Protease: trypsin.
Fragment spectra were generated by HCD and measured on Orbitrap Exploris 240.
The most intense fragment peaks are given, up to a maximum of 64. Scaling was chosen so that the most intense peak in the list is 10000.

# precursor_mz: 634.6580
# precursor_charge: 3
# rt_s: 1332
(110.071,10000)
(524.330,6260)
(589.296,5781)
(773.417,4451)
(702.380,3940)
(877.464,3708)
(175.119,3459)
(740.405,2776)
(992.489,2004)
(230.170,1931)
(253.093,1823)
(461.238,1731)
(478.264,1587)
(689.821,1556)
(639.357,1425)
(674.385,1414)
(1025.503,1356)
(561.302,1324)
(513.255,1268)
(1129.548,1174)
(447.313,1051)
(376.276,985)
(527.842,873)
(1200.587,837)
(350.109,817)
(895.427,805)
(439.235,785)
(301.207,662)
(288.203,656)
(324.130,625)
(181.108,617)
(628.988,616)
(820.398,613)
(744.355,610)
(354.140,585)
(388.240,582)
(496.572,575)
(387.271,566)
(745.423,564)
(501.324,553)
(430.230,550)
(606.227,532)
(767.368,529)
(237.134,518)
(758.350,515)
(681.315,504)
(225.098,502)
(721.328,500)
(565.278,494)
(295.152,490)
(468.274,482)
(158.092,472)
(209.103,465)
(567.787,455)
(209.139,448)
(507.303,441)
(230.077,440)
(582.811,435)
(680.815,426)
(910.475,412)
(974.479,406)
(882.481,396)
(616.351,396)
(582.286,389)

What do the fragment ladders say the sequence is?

The precursor has m/z 634.6580 and charge 3+, which gives a neutral mass of 1900.952 Da.

Reading the y ions from the C-terminus, with water plus a proton (19.018) as the start:
y1 175.119: +156.101 = R
y2 288.203: +113.084 = L/I
y3 387.271: +99.068 = V
y4 524.330: +137.059 = H
y5 639.357: +115.027 = D
y6 740.405: +101.048 = T
y7 877.464: +137.059 = H
y8 992.489: +115.025 = D
y9 1129.548: +137.059 = H
y10 1200.587: +71.039 = A
MH+ minus the last y ion: 701.37 = an unread stretch

The b series goes from the N-terminus, and its starting value is a proton (1.007):
b1 301.207: +300.200 = A with the terminal +229.16
b2 461.238: +160.031 = C(+57.02)
b3 589.296: +128.058 = Q
b4 702.380: +113.084 = L/I
b5 773.417: +71.037 = A
b6 910.475: +137.058 = H
b7 1025.503: +115.028 = D

Peptide match [TMT6plex]-AC[Carbamidomethyl]QIAHDHTDHVIR; calc. mass 1900.953 Da. The mass differences alone cannot distinguish L from I.

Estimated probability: 0.99
Identified fragments: imm H 110.071, y(4) 524.330, b(3) 589.296, b(5) 773.417, b(4) 702.380, y(7) 877.464, y(1) 175.119, y(6) 740.405, y(8) 992.489, tag ion 230.170, int HD 253.093, b(2) 461.238, b(10)++ 689.821, y(5) 639.357, a(4) 674.385, b(7) 1025.503, a(3) 561.302, b(7)++ 513.255, y(9) 1129.548, y(10) 1200.587, y(7)++ 439.235, b(1) 301.207, y(2) 288.203, int AHD 324.130, int AH-CO 181.108, prec-NH3+++ 628.988, int DHT 354.140, y(3) 387.271, a(5) 745.423, y(7)-H2O++ 430.230, int HV 237.134, b(11)++ 758.350, b(10)-NH3++ 681.315, int HD-CO 225.098, y(9)++ 565.278, y(1)-NH3 158.092, int AH 209.103, int HV-CO 209.139, y(4)-NH3 507.303, b(10)-H2O++ 680.815, b(6) 910.475, y(8)-H2O 974.479, a(6) 882.481